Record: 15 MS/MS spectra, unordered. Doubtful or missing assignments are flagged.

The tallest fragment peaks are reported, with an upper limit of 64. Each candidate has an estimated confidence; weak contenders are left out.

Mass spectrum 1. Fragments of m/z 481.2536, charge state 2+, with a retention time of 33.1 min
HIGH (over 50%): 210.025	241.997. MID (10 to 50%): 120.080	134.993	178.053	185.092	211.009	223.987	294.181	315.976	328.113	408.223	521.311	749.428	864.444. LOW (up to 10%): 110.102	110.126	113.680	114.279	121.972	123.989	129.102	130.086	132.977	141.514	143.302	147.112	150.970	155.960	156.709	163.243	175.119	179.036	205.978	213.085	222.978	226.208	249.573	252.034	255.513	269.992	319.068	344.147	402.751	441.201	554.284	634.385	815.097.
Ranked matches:
  PDDLLNFK	high, 99%
Theoretical neutral mass: 960.4916 Da | Bond coverage: 7 of 7 | Organism: Homo sapiens | Measured neutral mass: 960.493 Da
Peak identities:
y7: 864.44
y6: 749.43
b3: 328.11
y3: 408.22
y4: 521.31
a2: 185.09
F immonium: 120.08
y2: 294.18
y1-H2O: 129.10
b2: 213.09
b4: 441.20
y5: 634.39
y1: 147.11
DDL internal: 344.15
b5: 554.28
y1-NH3: 130.09

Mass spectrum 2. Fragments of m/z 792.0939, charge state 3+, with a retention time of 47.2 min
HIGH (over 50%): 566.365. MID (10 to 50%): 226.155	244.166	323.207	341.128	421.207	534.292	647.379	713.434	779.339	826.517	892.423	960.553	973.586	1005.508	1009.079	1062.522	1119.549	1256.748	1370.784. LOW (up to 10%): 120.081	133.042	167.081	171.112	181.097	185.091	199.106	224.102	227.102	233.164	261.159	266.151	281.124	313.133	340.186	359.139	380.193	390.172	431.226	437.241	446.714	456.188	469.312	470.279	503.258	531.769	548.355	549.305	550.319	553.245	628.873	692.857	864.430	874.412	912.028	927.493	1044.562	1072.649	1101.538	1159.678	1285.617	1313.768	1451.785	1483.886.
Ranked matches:
  HTM[Oxidation]VIEYIGTIIRNEVANRK picked at isotope +1	low, 50%
Measured neutral mass: 2373.260 Da (M+1 peak)
Peak identities:
y12: 1370.78
y11: 1313.77
y13: 1483.89
y9²⁺: 550.32

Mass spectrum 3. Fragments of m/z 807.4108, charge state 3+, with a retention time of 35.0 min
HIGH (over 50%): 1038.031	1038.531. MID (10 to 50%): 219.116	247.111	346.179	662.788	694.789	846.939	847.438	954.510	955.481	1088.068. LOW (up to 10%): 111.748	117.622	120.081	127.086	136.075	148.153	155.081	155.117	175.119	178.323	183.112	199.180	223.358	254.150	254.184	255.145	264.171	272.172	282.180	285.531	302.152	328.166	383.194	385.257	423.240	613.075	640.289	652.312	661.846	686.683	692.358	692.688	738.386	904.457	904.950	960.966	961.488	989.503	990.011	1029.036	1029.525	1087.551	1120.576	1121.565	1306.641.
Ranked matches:
  M[Oxidation]VVPGLDGAQIPRDPSQQ[Deamidated]ELPR	very low, 30%
  M[Oxidation]VVPGLDGAQIPRDPSQ[Deamidated]QELPR	very low, 30%
  M[Oxidation]VVPGLDGAQ[Deamidated]IPRDPSQQELPR	very low, 25%
Organism: Homo sapiens | Measured neutral mass: 2419.211 Da
Peak identities for the first candidate:
y19²⁺+i: 1038.53
y19²⁺: 1038.03
b3: 346.18
y15²⁺+i: 847.44
b2: 247.11
y15²⁺: 846.94
a2: 219.12
y8: 955.48
b3-CH4SO: 282.18
y19³⁺+i: 692.69
y19-NH3²⁺: 1029.53
VPG internal: 254.15
y16²⁺: 904.46
y20²⁺: 1087.55
b2-CH4SO: 183.11
PG internal: 155.08
y2: 272.17
y19³⁺: 692.36
y2-NH3: 255.15
PGLD internal: 383.19
y19-H2O²⁺: 1029.04
y18²⁺: 989.50
y1: 175.12
y11-NH3: 1306.64
PG-CO internal: 127.09
y3: 385.26
b3-H2O: 328.17

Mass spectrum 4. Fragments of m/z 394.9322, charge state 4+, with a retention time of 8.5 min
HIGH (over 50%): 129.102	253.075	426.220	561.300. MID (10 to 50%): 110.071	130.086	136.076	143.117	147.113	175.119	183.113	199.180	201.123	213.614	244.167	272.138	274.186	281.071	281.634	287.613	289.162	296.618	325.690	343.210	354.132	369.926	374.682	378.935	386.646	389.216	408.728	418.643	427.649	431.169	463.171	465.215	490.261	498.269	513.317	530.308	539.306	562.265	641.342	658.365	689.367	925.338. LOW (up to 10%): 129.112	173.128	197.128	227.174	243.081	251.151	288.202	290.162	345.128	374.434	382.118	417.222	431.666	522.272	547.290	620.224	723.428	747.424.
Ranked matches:
  C[Pyro-carbamidomethyl]HTTHSM[Oxidation]ALIHNR	medium, 75%
Measured neutral mass: 1575.700 Da
Peak identities:
y3: 426.22
a2: 253.08
y2: 289.16
y1: 175.12
H immonium: 110.07
y4: 539.31
b7²⁺: 427.65
y3²⁺: 213.61
b2: 281.07
b8²⁺: 463.17
y2-NH3: 272.14
b8: 925.34
precursor-CH4SO⁴⁺: 378.94
b6²⁺: 354.13
b7-H2O²⁺: 418.64
y6: 723.43
y4-NH3: 522.27
b3: 382.12
b6-H2O²⁺: 345.13
b5: 620.22

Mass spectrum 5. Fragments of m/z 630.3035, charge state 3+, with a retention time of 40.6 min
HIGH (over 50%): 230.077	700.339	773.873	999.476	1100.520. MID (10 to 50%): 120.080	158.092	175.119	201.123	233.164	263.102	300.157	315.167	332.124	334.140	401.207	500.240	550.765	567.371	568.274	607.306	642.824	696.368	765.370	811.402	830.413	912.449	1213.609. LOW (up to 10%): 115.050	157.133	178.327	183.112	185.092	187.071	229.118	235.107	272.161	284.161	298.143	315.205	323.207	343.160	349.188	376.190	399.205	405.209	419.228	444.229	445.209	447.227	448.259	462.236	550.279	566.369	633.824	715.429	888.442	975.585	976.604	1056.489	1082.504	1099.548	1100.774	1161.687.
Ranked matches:
  GGDLFDAITSS[Formyl]TKYTER	medium, 65%
  GGDLFDAITSST[Formyl]KYTER	very low, 20%
Organism: Homo sapiens | Measured neutral mass: 1887.889 Da
Peak identities for the first candidate:
y9: 1100.52
y13²⁺: 773.87
y12²⁺: 700.34
b3: 230.08
y8: 999.48
y11²⁺: 642.82
FDA internal: 334.14
y9²⁺: 550.77
y5: 696.37
a4: 315.17
y7: 912.45
y10²⁺: 607.31
FD internal: 263.10
DL-CO internal: 201.12
F immonium: 120.08
y14²⁺: 830.41
y4: 568.27
y1: 175.12
y10: 1213.61
y8²⁺: 500.24
DAI internal: 300.16
y1-NH3: 158.09
b2: 115.05
y9-H2O: 1082.50
b4: 343.16
DA internal: 187.07
DL internal: 229.12
y3: 405.21
y11-H2O²⁺: 633.82
DLF internal: 376.19
LFDA internal: 447.23
FD-CO internal: 235.11

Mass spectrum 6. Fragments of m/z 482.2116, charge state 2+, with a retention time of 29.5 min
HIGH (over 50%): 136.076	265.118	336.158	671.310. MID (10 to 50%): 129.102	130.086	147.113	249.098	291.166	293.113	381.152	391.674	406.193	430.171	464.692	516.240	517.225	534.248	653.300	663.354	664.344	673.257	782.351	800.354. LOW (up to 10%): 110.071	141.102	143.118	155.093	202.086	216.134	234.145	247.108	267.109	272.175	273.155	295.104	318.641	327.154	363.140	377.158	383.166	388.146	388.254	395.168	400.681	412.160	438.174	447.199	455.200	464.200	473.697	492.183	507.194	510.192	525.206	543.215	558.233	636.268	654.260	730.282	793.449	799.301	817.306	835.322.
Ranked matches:
  YEHQDGSK	high, 99%
Theoretical neutral mass: 962.4094 Da | Bond coverage: 7 of 7 | Organism: Homo sapiens | Measured neutral mass: 962.409 Da
Peak identities:
y6²⁺: 336.16
y6: 671.31
Y immonium: 136.08
a2: 265.12
y3: 291.17
y5: 534.25
y7-H2O²⁺: 391.67
y5-NH3: 517.23
y7: 800.35
y1-H2O: 129.10
y4: 406.19
y1: 147.11
b3: 430.17
HQD internal: 381.15
y1-NH3: 130.09
EH-H2O internal: 249.10
b2: 293.11
y5-H2O: 516.24
y6-H2O: 653.30
b5: 673.26
y7²⁺: 400.68
EH internal: 267.11
H immonium: 110.07
b3-H2O: 412.16
y6-H2O²⁺: 327.15
b4: 558.23
y2: 234.15
precursor-NH3²⁺: 473.70
y2-H2O: 216.13
HQDG internal: 438.17
b7: 817.31
b7-H2O: 799.30
EHQ internal: 395.17
b6: 730.28
QDGS internal: 388.15
EHQD internal: 510.19
y3-H2O: 273.16
EHQ-H2O internal: 377.16

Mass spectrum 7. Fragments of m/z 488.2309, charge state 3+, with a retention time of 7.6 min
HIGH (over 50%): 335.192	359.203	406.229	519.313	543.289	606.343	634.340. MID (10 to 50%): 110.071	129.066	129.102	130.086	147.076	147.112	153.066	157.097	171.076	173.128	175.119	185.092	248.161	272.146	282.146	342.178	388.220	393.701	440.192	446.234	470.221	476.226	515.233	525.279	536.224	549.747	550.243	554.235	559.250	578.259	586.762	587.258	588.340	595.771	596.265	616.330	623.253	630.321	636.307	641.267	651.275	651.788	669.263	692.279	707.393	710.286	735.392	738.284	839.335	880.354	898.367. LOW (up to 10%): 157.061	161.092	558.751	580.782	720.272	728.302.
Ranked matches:
  SSQHGGSST[Formyl]SLASTK	low, 45%
  SSQHGGSSTS[Formyl]LASTK	very low, 25%
  SSQHGGSS[Formyl]TSLASTK	very low, 15%
Organism: Homo sapiens | Measured neutral mass: 1461.671 Da
Peak identities for the first candidate:
y4: 406.23
y6: 606.34
y5: 519.31
y3: 335.19
y2: 248.16
y1: 147.11
y1-H2O: 129.10
b8-H2O: 710.29
y7: 735.39
b7-H2O: 623.25
b7: 641.27
b6: 554.24
b4: 440.19
b6-H2O: 536.22
a2: 147.08
y4-H2O: 388.22
H immonium: 110.07
b9-H2O: 839.34
y6-H2O: 588.34
y1-NH3: 130.09
y13-NH3²⁺: 636.31
b2-H2O: 157.06
b8: 728.30
y12²⁺: 580.78

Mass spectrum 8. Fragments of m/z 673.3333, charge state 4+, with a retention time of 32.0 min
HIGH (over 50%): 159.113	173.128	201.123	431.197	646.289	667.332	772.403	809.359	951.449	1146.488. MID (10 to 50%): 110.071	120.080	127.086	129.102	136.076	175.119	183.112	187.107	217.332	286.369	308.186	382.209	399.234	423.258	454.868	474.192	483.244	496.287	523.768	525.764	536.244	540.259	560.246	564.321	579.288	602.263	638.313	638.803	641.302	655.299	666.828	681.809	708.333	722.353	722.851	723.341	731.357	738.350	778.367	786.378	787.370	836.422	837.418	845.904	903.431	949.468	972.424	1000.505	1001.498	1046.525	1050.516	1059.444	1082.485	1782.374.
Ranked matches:
  KVGNPFELDTQQ[Deamidated]GPQVDKEQFER	medium, 75%
  KVGNPFELDTQ[Deamidated]QGPQVDKEQFER	very low, 10%
  KVGNPFELDTQQGPQ[Deamidated]VDKEQFER	very low, 10%
Organism: Homo sapiens | Measured neutral mass: 2689.304 Da
Peak identities for the first candidate:
b7: 772.40
y11²⁺+i: 667.33
y7: 951.45
y12-NH3²⁺: 722.85
y11²⁺: 666.83
F immonium: 120.08
y12-H2O²⁺: 722.35
y15²⁺: 903.43
b4: 399.23
y14²⁺: 845.90
y12²⁺: 731.36
y1: 175.12
y4: 579.29
y5: 708.33
y6: 836.42
b4-NH3: 382.21
b5: 496.29
y13-H2O²⁺: 786.38
y8: 1050.52
b9: 1000.51
y8²⁺: 525.76
y10²⁺: 638.31

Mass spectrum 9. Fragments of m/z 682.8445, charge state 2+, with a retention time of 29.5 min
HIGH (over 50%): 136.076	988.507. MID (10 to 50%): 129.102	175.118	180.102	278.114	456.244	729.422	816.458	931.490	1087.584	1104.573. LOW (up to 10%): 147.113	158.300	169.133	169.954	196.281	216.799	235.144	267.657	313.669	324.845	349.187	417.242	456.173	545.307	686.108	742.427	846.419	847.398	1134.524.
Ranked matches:
  GGYVGDSALQLER	high, 99%
Theoretical neutral mass: 1363.6732 Da | Bond coverage: 8 of 12 | Organism: Homo sapiens | Measured neutral mass: 1363.674 Da
Peak identities:
y9: 988.51
Y immonium: 136.08
b3: 278.11
y7: 816.46
y10: 1087.58
y8: 931.49
y6: 729.42
y1: 175.12
y4: 545.31
y3: 417.24

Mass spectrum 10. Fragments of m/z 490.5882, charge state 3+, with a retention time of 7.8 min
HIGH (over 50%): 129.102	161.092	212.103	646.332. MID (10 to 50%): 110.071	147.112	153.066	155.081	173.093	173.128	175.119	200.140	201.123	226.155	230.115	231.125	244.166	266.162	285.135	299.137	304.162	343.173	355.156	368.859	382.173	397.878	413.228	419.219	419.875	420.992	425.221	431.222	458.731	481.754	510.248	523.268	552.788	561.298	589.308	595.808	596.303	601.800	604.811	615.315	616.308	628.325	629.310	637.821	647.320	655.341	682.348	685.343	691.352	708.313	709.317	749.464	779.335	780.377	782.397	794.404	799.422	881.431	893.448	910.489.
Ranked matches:
  KHFNTGPKPNSTAA	high, 99%
Theoretical neutral mass: 1468.7423 Da | Bond coverage: 9 of 13 | Organism: Homo sapiens | Measured neutral mass: 1468.743 Da
Peak identities:
y2: 161.09
b12-H2O²⁺: 646.33
b10²⁺: 561.30
b2: 266.16
b12²⁺: 655.34
b8: 910.49
b11²⁺: 604.81
H immonium: 110.07
b6: 685.34
PNS internal: 299.14
b3: 413.23
b11-NH3²⁺: 596.30
b5: 628.33
b7: 782.40
b13-NH3²⁺: 682.35
b11-H2O²⁺: 595.81
b10-NH3²⁺: 552.79
b6²⁺: 343.17
b4-NH3: 510.25

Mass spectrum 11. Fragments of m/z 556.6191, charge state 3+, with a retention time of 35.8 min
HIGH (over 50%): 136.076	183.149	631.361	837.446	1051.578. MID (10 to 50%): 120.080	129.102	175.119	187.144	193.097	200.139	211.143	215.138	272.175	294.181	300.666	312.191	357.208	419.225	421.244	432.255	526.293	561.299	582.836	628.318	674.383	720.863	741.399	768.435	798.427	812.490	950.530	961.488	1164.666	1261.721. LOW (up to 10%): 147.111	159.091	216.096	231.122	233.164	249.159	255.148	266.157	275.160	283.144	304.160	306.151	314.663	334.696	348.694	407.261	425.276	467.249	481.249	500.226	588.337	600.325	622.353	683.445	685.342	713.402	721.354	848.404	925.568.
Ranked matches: none found
Measured neutral mass: 1666.835 Da

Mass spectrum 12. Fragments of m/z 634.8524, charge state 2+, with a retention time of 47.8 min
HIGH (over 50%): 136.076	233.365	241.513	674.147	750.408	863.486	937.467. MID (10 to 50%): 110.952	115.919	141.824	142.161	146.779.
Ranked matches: none found
Measured neutral mass: 1267.690 Da

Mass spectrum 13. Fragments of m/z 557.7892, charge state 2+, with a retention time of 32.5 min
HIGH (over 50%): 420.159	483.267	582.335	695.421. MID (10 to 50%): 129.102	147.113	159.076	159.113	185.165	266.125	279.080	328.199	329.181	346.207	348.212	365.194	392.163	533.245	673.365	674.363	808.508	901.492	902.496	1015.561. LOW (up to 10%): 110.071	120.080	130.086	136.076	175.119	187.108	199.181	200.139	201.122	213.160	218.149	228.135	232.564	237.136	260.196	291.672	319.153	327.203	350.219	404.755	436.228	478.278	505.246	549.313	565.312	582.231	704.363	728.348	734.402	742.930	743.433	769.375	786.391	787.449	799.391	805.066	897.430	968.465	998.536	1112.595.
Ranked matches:
  C[Pyro-carbamidomethyl]YLLVHQAK	medium, 75%
Measured neutral mass: 1113.564 Da
Peak identities:
y5: 582.34
y4: 483.27
b3: 420.16
y6: 695.42
y3: 346.21
y1-H2O: 129.10
HQ internal: 266.13
b4: 533.25
a2: 279.08
LV-CO internal: 185.17
y3-H2O: 328.20
y6²⁺: 348.21
y1: 147.11
y3-NH3: 329.18
y7: 808.51
a3: 392.16
VHQ internal: 365.19
b7: 897.43
VH internal: 237.14
LVHQ internal: 478.28
Y immonium: 136.08
y7²⁺: 404.76
y2-H2O: 200.14
y5²⁺: 291.67
LVH internal: 350.22
b6: 769.38
LV internal: 213.16
y1-NH3: 130.09
H immonium: 110.07
VHQA internal: 436.23
b8: 968.47
y2: 218.15
a4: 505.25
y5-NH3: 565.31
y2-NH3: 201.12

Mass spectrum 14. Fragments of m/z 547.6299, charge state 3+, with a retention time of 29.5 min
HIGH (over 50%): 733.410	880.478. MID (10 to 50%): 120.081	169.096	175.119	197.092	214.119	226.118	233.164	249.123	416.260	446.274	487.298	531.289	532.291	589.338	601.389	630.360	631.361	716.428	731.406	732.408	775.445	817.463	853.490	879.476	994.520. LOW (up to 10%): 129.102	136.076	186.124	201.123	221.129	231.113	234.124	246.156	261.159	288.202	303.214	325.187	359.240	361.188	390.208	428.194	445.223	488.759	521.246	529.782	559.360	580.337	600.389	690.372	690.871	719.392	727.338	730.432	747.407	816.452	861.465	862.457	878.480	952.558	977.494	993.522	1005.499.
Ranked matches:
  FLSDPQVHTVLVER picked at isotope +1	low, 55%
Measured neutral mass: 1639.868 Da (M+1 peak)
Peak identities:
F immonium: 120.08
y10²⁺: 589.34
a2: 233.16
y7: 853.49
y1: 175.12
y6: 716.43
y8: 952.56
y12²⁺+i: 690.87
y12²⁺: 690.37
b2: 261.16
PQV internal: 325.19
y10-H2O²⁺: 580.34

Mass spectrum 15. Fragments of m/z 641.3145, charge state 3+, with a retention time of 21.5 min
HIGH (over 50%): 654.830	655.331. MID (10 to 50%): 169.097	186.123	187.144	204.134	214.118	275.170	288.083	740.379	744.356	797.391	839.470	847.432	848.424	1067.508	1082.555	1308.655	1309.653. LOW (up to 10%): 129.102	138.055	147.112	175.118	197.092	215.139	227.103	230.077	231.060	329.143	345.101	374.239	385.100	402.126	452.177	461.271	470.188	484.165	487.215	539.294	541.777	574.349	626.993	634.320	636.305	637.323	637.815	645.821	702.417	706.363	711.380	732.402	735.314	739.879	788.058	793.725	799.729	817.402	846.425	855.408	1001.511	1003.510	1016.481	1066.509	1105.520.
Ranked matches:
  VNDDGLPENEHQLSVAGK	high, 99%
Theoretical neutral mass: 1920.9177 Da | Bond coverage: 14 of 17 | Organism: Homo sapiens | Measured neutral mass: 1920.922 Da
Peak identities:
y12²⁺+i: 655.33
y12²⁺: 654.83
y12+i: 1309.65
y3: 275.17
DDG internal: 288.08
y12: 1308.66
y2: 204.13
b2: 214.12
y15²⁺: 797.39
y8: 839.47
y10: 1082.56
a2: 186.12
PENE internal: 470.19
y1-H2O: 129.10
NDDG internal: 402.13
b2-NH3: 197.09
y5: 461.27
y7: 702.42
y6: 574.35
y1: 147.11
y13²⁺: 711.38
y10²⁺: 541.78
NDD internal: 345.10
y12-H2O²⁺: 645.82
b3: 329.14
y14²⁺: 739.88
y4: 374.24
b5-NH3: 484.17

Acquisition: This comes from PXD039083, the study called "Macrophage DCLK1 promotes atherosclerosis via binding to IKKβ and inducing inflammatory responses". The sample was prepared from Homo sapiens. Conditions of this sample: strain: HEK293T; material: cell lysate immunoprecipitate; genotype: Flag-DCLK1 overexpression; extract: co-immunoprecipitation. Protein cleavage by trypsin. MS2 spectra: HCD, acquired on Q Exactive Plus.